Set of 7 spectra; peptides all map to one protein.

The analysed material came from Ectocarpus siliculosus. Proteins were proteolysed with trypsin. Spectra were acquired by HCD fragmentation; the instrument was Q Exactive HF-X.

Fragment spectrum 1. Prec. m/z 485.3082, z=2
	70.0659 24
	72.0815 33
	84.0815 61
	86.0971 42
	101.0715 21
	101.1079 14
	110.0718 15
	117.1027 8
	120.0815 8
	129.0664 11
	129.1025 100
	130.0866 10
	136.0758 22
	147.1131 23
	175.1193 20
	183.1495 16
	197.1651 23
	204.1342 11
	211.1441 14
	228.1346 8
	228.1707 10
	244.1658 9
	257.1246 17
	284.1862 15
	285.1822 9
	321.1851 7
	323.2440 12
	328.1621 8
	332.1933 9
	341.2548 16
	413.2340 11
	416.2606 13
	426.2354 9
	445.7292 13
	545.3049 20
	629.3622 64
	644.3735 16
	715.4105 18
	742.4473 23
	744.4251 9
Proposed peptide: KVIPSLQGK (99%)
Assignments: 70.0659 is immonium P, 72.0815 is immonium V, 84.0815 is immonium K-NH3, 86.0971 is immonium L/I, 101.0715 is immonium Q, 101.1079 is a1, 129.1025 is y1-H2O, 130.0866 is y1-NH3, 147.1131 is y1, 204.1342 is y2, 211.1441 is b2-NH3, 228.1707 is b2, 323.2440 is b3-H2O, 332.1933 is y3, 341.2548 is b3, 426.2354 is int PSLQ, 629.3622 is y6, 742.4473 is y7

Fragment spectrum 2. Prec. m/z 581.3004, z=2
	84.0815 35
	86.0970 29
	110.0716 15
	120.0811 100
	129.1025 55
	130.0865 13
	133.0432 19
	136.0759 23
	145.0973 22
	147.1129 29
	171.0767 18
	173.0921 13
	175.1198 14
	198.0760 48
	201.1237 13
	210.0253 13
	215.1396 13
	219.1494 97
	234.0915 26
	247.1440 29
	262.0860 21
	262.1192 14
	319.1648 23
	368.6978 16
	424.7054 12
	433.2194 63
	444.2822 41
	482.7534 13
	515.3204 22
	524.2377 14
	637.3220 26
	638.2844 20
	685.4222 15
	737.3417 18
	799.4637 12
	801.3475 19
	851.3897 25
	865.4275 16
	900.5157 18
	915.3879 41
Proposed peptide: C[+57.0215]TTNGLAPTVK (99%)
Assignments: 84.0815 is immonium K-NH3, 86.0970 is immonium L/I, 129.1025 is y1-H2O, 130.0865 is y1-NH3, 133.0432 is a1, 147.1129 is y1, 234.0915 is a2, 262.0860 is b2, 444.2822 is y4, 515.3204 is y5, 685.4222 is y7, 799.4637 is y8, 900.5157 is y9

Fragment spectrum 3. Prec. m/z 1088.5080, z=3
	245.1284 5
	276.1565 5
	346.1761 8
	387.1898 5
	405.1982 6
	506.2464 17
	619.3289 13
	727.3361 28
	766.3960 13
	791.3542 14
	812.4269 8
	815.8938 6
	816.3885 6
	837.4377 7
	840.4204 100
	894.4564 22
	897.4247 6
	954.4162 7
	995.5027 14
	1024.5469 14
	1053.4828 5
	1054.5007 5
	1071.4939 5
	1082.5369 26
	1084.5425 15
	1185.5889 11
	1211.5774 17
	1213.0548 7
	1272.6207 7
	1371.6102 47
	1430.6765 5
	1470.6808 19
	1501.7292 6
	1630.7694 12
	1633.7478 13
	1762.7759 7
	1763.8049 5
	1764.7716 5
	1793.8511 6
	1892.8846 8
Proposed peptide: TRNPEEIPFTSTGAEYVC[+57.0215]ESTGAFLTEEK (99%)
Assignments: 245.1284 is int PF, 276.1565 is y2, 346.1761 is int PFT, 387.1898 is y3-H2O, 405.1982 is y3, 506.2464 is y4, 619.3289 is y5, 727.3361 is b6, 766.3960 is y6, 812.4269 is a7, 815.8938 is b15++, 816.3885 is b15++ isotope, 837.4377 is y7, 840.4204 is b7, 894.4564 is y8, 897.4247 is b16++, 995.5027 is y9, 1082.5369 is y10, 1084.5425 is b9, 1185.5889 is b10, 1211.5774 is y11, 1272.6207 is b11, 1371.6102 is y12, 1470.6808 is y13, 1501.7292 is b14, 1630.7694 is b15, 1633.7478 is y14, 1762.7759 is y15

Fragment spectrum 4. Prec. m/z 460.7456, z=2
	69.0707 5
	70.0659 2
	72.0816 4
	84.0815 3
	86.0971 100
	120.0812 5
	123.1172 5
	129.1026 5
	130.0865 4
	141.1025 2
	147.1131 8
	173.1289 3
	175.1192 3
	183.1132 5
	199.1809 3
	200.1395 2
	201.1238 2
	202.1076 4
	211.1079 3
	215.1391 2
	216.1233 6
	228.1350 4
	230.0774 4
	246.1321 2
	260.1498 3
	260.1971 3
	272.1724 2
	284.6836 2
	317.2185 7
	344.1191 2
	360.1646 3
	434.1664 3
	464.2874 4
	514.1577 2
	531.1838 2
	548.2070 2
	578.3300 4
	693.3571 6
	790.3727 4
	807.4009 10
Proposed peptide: INDNFGIK (99%)
Assignments: 84.0815 is immonium K-NH3, 86.0971 is immonium L/I, 120.0812 is immonium F, 129.1026 is y1-H2O, 130.0865 is y1-NH3, 147.1131 is y1, 200.1395 is a2, 211.1079 is b2-NH3, 228.1350 is b2, 230.0774 is int ND, 260.1971 is y2, 317.2185 is y3, 344.1191 is int NDN, 434.1664 is int DNFG, 464.2874 is y4, 578.3300 is y5, 693.3571 is y6, 790.3727 is y7-NH3, 807.4009 is y7

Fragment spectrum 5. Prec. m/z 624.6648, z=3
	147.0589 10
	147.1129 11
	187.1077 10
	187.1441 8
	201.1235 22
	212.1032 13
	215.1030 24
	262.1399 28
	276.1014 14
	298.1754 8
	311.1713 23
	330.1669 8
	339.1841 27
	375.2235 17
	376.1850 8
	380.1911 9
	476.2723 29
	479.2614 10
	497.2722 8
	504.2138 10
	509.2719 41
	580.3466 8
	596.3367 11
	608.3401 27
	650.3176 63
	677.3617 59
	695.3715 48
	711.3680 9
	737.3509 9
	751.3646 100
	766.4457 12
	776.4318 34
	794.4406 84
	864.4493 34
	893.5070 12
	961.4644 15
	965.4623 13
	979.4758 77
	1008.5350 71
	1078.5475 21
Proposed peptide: VPTPNVSVVDLTC[+71.0371]TLDK (85%)
Assignments: 147.1129 is y1, 187.1077 is int VS, 212.1032 is int PN, 215.1030 is int VD, 262.1399 is y2, 276.1014 is int TC[+71.0371], 298.1754 is b3, 311.1713 is int PNV, 330.1669 is int DLT, 375.2235 is y3, 376.1850 is y6++, 476.2723 is y4, 497.2722 is int PNVSV, 504.2138 is int DLTC[+71.0371], 509.2719 is b5, 580.3466 is a6, 596.3367 is int PNVSVV, 608.3401 is b6, 650.3176 is y5, 677.3617 is b7-H2O, 695.3715 is b7, 751.3646 is y6, 766.4457 is a8, 776.4318 is b8-H2O, 794.4406 is b8, 864.4493 is y7, 893.5070 is b9, 961.4644 is y8-H2O, 979.4758 is y8, 1008.5350 is b10, 1078.5475 is y9

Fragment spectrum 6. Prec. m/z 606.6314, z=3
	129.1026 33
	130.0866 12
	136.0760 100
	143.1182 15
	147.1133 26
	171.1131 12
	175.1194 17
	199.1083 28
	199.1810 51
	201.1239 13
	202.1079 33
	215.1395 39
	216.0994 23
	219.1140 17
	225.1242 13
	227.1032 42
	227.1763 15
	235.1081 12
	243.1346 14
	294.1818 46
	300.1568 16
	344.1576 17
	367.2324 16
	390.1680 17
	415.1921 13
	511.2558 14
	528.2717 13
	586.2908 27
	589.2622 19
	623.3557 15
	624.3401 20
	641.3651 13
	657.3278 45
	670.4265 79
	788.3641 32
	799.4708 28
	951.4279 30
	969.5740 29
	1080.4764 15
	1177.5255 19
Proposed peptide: LINTGAAPEYMAYQ[+0.9840]FK (98%)
Assignments: 129.1026 is y1-H2O, 130.0866 is y1-NH3, 136.0760 is immonium Y, 147.1133 is y1, 199.1083 is int PE-CO, 199.1810 is a2, 216.0994 is int NT, 227.1032 is int PE, 227.1763 is b2, 235.1081 is int AY, 294.1818 is y2, 344.1576 is int NTGA, 390.1680 is int PEY, 586.2908 is y4, 589.2622 is y9++, 623.3557 is b7-H2O, 624.3401 is b7-NH3, 641.3651 is b7, 657.3278 is y5, 788.3641 is y6, 951.4279 is y7, 1080.4764 is y8, 1177.5255 is y9

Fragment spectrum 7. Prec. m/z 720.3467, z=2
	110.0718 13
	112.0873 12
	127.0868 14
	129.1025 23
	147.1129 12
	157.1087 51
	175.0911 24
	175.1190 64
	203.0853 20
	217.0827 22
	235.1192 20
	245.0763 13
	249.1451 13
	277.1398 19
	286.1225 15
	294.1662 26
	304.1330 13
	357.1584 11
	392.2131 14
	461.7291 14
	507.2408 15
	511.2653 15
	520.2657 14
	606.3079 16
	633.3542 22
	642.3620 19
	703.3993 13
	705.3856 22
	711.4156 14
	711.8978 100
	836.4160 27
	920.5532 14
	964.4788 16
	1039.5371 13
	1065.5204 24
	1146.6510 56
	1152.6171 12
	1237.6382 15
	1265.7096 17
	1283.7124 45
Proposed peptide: AMTATQMVVDGTSK (99%)
Assignments: 129.1025 is y1-H2O, 147.1129 is y1, 175.0911 is a2, 203.0853 is b2, 286.1225 is b3-H2O, 304.1330 is b3, 357.1584 is b4-H2O, 392.2131 is y4, 507.2408 is y5, 606.3079 is y6, 705.3856 is y7, 836.4160 is y8, 964.4788 is y9, 1065.5204 is y10

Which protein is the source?
Glyceraldehyde-3-phosphate dehydrogenase (GAP, D7FSU9).

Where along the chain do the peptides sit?
LINTGAAPEYMAYQFK (74-89), TRNPEEIPFTSTGAEYVCESTGAFLTEEK (120-148), CTTNGLAPTVK (194-204), INDNFGIK (206-213), AMTATQMVVDGTSK (222-235), KVIPSLQGK (261-269), VPTPNVSVVDLTCTLDK (277-293).

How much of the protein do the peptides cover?
Residue count: 104 covered of 385 total (27%).